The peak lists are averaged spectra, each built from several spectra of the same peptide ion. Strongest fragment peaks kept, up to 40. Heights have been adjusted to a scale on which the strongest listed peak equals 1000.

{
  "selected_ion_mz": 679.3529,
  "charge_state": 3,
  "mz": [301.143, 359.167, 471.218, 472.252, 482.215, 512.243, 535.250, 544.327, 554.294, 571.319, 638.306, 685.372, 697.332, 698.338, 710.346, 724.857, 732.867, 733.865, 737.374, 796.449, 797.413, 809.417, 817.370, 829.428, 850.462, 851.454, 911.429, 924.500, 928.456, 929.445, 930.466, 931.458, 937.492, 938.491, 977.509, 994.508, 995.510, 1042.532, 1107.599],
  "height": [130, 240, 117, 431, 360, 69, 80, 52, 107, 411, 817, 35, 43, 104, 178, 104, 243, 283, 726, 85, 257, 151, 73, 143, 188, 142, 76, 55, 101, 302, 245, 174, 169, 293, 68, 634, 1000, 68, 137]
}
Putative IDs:
* N[+0.9840]MIIVPEMIGSIVGVYN[+0.9840]GK [90%]
Modifications: deamidation on N1 and deamidation on N17 | Theoretical neutral mass: 2035.0370 Da | Share of listed intensity explained: 48% | Bond coverage: 8 of 18 | Order not fixed by the main ion series: N1-V5, P6-M8, G14-V15, Y16-K19
Explained peaks: 482.215 = y(4), 638.306 = y(6), 737.374 = y(7), 850.462 = y(8), 937.492 = y(9), 994.508 = y(10), 1107.599 = y(11), 554.294 = y(11)++, 732.867 = y(14)++, 929.445 = b(8), 1042.532 = b(9), 301.143 = y(3)-H2O, 977.509 = y(10)-NH3, 911.429 = b(8)-H2O, 471.218 = internal-PEMI, 851.454 = y(8) isotope

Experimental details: Biological source: Zea mays. Fragmentation | CID.